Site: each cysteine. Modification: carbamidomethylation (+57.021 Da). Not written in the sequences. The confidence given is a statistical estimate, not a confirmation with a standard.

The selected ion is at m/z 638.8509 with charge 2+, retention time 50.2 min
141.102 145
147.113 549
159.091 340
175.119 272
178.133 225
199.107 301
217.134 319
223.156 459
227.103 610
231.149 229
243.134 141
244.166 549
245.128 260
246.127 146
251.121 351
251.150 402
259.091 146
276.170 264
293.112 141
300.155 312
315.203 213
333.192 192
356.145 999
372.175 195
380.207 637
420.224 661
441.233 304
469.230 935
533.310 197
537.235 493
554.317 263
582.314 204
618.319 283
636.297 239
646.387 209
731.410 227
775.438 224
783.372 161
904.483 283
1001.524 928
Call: FKPEELISWK (very high, 99%)
PTMs: none; Precursor error: +0.7 ppm; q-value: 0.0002; Residues whose order the peaks leave open: F1-K2
Peak identities: 147.113 [y1]; 159.091 [Imm-W]; 276.170 [b2]; 333.192 [y2]; 356.145 [internal-PEE]; 372.175 [internal-EEL]; 420.224 [y3]; 469.230 [internal-PEEL]; 533.310 [y4]; 582.314 [internal-PEELI]; 646.387 [y5]; 775.438 [y6]; 904.483 [y7]; 1001.524 [y8]

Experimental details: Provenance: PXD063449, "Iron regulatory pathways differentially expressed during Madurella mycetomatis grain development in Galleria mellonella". Sample organism: Madurella mycetomatis. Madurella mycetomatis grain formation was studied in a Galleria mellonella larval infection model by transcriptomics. Sample details: strain: MM55; material: mycelia; treatment: iron limitation; time: 7 days; medium: iron-deplete yeast nitrogen base with glucose and glutamine, pH 6.5; extract: SDS lysate, FASP tryptic digest. Peptides were produced with trypsin as the protease. The instrument was Q Exactive, and the fragmentation method was HCD.